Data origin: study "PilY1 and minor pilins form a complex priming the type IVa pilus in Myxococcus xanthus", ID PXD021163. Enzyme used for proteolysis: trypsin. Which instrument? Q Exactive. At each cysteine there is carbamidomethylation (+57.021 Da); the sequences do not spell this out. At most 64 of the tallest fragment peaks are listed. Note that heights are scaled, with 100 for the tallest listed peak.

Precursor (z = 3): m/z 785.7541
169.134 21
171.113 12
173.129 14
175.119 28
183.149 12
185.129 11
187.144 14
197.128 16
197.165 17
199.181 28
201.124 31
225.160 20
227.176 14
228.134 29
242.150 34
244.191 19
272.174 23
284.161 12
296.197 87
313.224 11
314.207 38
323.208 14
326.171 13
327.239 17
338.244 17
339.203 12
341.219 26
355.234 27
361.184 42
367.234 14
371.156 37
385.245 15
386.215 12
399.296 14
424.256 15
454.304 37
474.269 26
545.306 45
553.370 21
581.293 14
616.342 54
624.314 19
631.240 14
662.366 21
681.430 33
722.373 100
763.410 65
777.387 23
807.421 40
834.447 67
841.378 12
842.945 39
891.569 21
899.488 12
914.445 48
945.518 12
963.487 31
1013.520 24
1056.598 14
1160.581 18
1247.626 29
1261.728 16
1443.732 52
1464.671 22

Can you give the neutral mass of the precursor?
Evaluating 3 × (m/z − 1.00728) gives 2354.240 Da.

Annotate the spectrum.
175.119 y1
361.184 y3
474.269 y4
545.306 y5
616.342 y6
763.410 y7
834.447 y8
963.487 y9
1464.671 y14
171.113 b2
228.134 b3
341.219 b4
454.304 b5
553.370 b6
681.430 b7
891.569 b9
1261.728 b13
323.208 b4-H2O
313.224 a4
242.150 int AGL
339.203 int QPL
355.234 int AGLL
371.156 int PSAD
581.293 int PLPSAD
631.240 int PSADME

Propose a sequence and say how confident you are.
1) VAGLLVQPLPSADMEAFAALGER	99%

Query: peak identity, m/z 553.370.
The ion observed at m/z 553.370 is b6. It represents the first 6 residues (VAGLLV), charge 1+.

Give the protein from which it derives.
Hsp33 family protein (MXAN_1073, Q1DDE0), residues 174 to 196.

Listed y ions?
y1, y3, y4, y5, y6, y7, y8, y9 and y14.

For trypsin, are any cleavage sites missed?
None.